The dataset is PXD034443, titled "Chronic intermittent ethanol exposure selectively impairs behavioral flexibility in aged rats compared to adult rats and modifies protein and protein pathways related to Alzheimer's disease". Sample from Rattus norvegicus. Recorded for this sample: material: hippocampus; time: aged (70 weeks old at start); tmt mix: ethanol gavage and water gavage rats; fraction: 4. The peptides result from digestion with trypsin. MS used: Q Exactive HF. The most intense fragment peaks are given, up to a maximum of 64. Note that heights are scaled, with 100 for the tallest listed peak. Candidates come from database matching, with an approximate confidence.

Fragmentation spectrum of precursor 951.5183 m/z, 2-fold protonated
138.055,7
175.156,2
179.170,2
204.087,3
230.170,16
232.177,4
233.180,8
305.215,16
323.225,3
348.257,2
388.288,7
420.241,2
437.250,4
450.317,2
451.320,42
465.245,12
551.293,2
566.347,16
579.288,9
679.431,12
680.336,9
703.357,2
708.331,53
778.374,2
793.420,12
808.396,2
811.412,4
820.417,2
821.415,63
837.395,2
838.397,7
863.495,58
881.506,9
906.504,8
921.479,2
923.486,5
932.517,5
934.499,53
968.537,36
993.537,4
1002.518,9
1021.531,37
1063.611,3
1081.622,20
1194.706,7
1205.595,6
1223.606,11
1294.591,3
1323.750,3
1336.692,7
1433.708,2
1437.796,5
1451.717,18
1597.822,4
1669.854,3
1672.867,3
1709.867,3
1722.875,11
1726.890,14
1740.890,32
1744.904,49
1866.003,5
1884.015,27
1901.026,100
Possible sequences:
  [TMTpro]-C[Carbamidomethyl]NEIISW[Oxidation]LDK[TMTpro], 90%
Elemental formula: C72[13C]14H138N16[15N]4O25S | Intensity explained: 60% | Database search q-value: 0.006 | Observed mass: 1901.022 Da | Stretches of unproven order: none
Peak annotations:
138.055,7 (?)
175.156,2 (?)
179.170,2 (?)
204.087,3 (?)
230.170,16 (?)
232.177,4 (?)
233.180,8 (?)
305.215,16 (intact tag)
323.225,3 (?)
348.257,2 (?)
388.288,7 (?)
420.241,2 (?)
437.250,4 (a1)
450.317,2 (?)
451.320,42 (y1)
465.245,12 (b1)
551.293,2 (a2)
566.347,16 (y2)
579.288,9 (b2)
679.431,12 (y3)
680.336,9 (a3)
703.357,2 (?)
708.331,53 (b3)
778.374,2 (?)
793.420,12 (a4)
808.396,2 (?)
811.412,4 (?)
820.417,2 (?)
821.415,63 (b4)
837.395,2 (?)
838.397,7 (?)
863.495,58 (y4-H2O)
881.506,9 (y4)
906.504,8 (a5)
921.479,2 (?)
923.486,5 (?)
932.517,5 (?)
934.499,53 (b5)
968.537,36 (y5)
993.537,4 (a6)
1002.518,9 (?)
1021.531,37 (b6)
1063.611,3 (y6-H2O)
1081.622,20 (y6)
1194.706,7 (y7)
1205.595,6 (b7-H2O)
1223.606,11 (b7)
1294.591,3 (?)
1323.750,3 (y8)
1336.692,7 (b8)
1433.708,2 (b9-H2O)
1437.796,5 (y9)
1451.717,18 (b9)
1597.822,4 (?)
1669.854,3 (?)
1672.867,3 (?)
1709.867,3 (?)
1722.875,11 (?)
1726.890,14 (?)
1740.890,32 (?)
1744.904,49 (?)
1866.003,5 (?)
1884.015,27 (?)
1901.026,100 (?)